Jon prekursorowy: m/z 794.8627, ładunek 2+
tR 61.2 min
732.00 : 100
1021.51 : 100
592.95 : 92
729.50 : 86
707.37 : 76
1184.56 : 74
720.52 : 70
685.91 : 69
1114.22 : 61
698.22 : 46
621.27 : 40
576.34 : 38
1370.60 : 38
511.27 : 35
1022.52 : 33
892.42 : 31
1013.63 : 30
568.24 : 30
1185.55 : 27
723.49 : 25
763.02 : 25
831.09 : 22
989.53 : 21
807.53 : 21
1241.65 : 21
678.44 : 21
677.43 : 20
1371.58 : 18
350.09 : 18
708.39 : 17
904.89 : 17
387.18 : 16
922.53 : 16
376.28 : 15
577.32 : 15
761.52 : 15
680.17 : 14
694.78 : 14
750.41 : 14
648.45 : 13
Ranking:
1) (+229.16)-GSAMMANEYGESL, 99%
Mods: a TMT 6/10/11-plex tag on the N-terminus; Monoisotopic mass: 1587.7112 Da; Matched intensity: 40%; Cleavages seen: 7 of 12; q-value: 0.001; Order not fixed by the main ion series: G1-M4, A6-N7, S12-L13
Annotated peaks: b8 1021.51; b5 707.37; b9 1184.56; b4 576.34; b11 1370.60; b8 13C 1022.52; b7 892.42; y9 1013.63; y5 568.24; b9 13C 1185.55; b10 1241.65; b11 13C 1371.58; b5 13C 708.39; y4-H2O 387.18; b4 13C 577.32; a6 750.41

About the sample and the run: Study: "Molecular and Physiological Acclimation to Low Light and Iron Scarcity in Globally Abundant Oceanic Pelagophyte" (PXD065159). Material from Pelagomonas calceolata was analysed. Experimental condition: strain: CCMP1756; material: cells; medium: Aquil synthetic seawater; mixed conditions: iron replete, deplete and resupply at high and low light, day and night, plus pooled reference; fraction: 10. Protein digestion was performed with trypsin. Note that the data were acquired on LTQ Orbitrap Velos with CID fragmentation. The fragment scans are low resolution (about ±0.5 m/z).